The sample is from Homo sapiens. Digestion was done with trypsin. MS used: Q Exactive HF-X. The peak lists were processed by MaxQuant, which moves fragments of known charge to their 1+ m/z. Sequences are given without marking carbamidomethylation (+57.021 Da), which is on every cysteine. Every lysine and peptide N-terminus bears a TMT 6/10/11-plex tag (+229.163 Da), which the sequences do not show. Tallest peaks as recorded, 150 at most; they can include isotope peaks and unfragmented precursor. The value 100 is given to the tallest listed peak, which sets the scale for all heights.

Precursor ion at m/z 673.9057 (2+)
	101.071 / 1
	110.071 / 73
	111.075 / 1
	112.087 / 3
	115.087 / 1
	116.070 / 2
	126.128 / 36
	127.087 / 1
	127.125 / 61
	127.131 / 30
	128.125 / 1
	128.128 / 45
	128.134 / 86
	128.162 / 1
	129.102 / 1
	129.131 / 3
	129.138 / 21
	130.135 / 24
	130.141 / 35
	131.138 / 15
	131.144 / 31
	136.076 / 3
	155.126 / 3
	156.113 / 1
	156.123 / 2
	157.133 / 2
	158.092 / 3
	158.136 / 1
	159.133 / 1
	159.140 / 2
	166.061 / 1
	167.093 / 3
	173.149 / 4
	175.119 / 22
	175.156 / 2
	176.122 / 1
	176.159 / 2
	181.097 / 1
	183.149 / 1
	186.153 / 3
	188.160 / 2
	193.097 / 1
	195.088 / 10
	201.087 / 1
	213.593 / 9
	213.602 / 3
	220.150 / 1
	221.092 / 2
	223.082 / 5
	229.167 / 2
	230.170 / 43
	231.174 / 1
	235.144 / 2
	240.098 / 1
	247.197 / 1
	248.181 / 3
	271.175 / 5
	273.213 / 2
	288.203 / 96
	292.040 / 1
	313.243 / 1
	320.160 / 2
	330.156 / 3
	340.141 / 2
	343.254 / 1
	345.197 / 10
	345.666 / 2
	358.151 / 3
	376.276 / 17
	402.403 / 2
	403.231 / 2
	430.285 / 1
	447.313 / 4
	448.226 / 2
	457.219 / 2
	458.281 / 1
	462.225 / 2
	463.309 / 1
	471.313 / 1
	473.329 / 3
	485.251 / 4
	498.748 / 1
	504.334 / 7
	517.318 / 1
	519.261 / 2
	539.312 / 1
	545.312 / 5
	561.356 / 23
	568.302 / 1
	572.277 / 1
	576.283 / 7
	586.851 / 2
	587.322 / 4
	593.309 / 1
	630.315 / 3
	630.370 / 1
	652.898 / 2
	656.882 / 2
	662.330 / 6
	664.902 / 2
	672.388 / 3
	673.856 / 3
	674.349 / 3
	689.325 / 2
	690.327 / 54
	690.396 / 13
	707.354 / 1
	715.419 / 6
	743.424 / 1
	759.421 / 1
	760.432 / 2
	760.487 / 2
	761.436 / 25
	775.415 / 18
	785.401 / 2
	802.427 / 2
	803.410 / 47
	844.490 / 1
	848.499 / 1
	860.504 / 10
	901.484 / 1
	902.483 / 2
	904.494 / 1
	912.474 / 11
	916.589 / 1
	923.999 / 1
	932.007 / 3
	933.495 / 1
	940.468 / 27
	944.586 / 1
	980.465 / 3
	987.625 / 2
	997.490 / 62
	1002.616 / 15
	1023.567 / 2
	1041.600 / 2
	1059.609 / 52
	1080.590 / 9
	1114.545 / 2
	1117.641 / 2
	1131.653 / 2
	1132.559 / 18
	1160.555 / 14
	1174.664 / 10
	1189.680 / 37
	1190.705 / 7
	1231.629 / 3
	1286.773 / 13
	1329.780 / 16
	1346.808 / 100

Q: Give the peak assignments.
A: 175.119 y1; 288.203 y2; 403.231 y3; 760.487 y4; 1002.616 y6; 345.197 b1; 458.281 b2; 587.322 b3; 944.586 b4; 1059.609 b5; 586.851 b6^2+; 158.092 y1-NH3; 271.175 y2-NH3; 1041.600 b5-H2O; 430.285 a2; 916.589 a4; 664.902 precursor-H2O^2+; 1346.808 precursor; 715.419 int. LEKD; 112.087 imm(R-NH3); 230.170 whole tag; 126.128 reporter ion; 127.125 reporter ion; 127.131 reporter ion; 128.125 reporter ion; 128.128 reporter ion; 128.134 reporter ion; 129.131 reporter ion; 129.138 reporter ion; 130.135 reporter ion; 130.141 reporter ion; 131.138 reporter ion; 131.144 reporter ion; 176.122 y1 iso1; 231.174 whole tag iso1

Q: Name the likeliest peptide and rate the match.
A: DLEKDIR
Posterior probability: 0.95

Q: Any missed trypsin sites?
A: 1 found, after K4.